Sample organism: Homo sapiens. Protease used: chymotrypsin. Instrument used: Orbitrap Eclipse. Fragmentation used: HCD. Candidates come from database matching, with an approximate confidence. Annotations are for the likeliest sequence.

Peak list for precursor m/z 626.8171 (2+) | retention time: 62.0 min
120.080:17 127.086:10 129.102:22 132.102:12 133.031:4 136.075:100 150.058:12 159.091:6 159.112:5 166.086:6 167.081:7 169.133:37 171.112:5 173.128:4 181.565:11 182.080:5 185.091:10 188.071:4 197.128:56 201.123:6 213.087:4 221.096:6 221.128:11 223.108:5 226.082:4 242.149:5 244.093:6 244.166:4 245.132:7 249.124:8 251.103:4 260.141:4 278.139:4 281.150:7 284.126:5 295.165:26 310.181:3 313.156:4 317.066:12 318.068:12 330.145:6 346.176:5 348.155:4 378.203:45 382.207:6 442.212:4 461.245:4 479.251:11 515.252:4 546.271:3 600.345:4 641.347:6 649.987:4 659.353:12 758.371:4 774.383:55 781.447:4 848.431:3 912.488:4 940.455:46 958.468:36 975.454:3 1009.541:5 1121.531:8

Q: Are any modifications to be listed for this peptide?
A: Negative.

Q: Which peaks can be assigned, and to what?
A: y1+ +L (132.102), y2+ +Y (295.165), y4+ +PS (479.251), b2+ +KM (260.141), b5+ +AQS (546.271), b6+ +L (659.353), b7+ +D (774.383), b9+ +PS (958.468), b10+ +Y (1121.531), b4-NH3+ (442.212), b6-H2O+ (641.347), b9-H2O+ (940.455), internal PS-H2O (167.081), internal SL-CO (173.128), internal PS (185.091), internal SL (201.123), internal DP (213.087), internal SY-CO (223.108), internal SY (251.103), internal PSY-H2O (330.145), internal PSY (348.155), imm Y (136.075)

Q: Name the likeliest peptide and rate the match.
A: KMAQSLDPSYL - 0.99

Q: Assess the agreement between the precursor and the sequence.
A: That is an error of +2.2 ppm, since the calculated m/z is 626.8157.

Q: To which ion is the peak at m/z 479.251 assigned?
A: Peak m/z 479.251 -> y4+: the last 4 residues (PSYL), charge 1+.

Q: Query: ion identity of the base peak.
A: m/z: 136.075 | Ion: imm Y | Description: the immonium ion of tyrosine